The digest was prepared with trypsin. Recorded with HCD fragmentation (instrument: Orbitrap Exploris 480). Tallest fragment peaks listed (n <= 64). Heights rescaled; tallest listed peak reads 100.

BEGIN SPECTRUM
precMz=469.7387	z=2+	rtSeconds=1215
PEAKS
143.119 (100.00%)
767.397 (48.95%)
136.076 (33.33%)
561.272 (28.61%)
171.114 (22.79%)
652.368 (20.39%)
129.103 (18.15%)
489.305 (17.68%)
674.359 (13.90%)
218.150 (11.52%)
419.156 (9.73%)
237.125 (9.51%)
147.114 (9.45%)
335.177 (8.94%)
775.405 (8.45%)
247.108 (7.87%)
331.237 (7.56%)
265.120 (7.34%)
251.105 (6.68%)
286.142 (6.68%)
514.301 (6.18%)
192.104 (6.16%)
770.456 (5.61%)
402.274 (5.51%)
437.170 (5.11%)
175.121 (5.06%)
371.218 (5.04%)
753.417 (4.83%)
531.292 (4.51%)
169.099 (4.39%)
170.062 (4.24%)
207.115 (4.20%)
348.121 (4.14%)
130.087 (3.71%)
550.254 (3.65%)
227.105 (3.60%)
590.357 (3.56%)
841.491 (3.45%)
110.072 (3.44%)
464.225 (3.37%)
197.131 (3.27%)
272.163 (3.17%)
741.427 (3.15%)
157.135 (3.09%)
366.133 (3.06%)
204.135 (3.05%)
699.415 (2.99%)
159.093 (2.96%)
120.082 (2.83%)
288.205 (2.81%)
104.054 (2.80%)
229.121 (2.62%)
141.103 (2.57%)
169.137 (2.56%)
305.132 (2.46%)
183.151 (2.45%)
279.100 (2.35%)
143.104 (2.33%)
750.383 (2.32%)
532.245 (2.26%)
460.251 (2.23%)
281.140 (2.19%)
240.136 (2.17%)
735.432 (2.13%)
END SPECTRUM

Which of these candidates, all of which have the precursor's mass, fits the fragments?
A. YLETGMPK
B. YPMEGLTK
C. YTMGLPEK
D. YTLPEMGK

D
For the b and y ions, the match counts are 2 for A, 2 for B, 5 for C and 9 for D.

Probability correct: 99%
Peak identities: 147.114 is y1, 204.135 is y2, 335.177 is y3, 464.225 is y4, 561.272 is y5, 281.140 is y5 2+, 674.359 is y6, 775.405 is y7, 265.120 is b2, 129.103 is y1-H2O, 130.087 is y1-NH3, 247.108 is b2-H2O, 237.125 is a2, 104.054 is M immonium, 136.076 is Y immonium
Probable co-eluting peptide: GLDYSALAK/2 at m/z 469.26, with 171.114 is b2, 218.150 is y2, 286.142 is b3, 331.237 is y3, 402.274 is y4, 489.305 is y5, 652.368 is y6, 767.397 is y7